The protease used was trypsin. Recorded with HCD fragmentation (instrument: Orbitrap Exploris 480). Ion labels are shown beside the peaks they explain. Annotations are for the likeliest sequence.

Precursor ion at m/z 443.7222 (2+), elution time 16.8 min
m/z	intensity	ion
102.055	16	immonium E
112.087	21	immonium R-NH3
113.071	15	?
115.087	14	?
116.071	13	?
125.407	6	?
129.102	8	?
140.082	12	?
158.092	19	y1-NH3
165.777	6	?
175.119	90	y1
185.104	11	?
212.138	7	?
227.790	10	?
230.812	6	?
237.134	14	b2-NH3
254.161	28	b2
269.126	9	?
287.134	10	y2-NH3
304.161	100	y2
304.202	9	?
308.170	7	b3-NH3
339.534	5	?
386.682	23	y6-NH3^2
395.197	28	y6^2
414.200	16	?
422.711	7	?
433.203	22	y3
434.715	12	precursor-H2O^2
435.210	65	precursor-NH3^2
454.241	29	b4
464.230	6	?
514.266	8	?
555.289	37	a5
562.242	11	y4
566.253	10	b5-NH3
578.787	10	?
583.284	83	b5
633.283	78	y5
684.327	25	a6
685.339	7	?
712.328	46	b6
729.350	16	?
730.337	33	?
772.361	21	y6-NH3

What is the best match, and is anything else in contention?
* PRAEEER, confident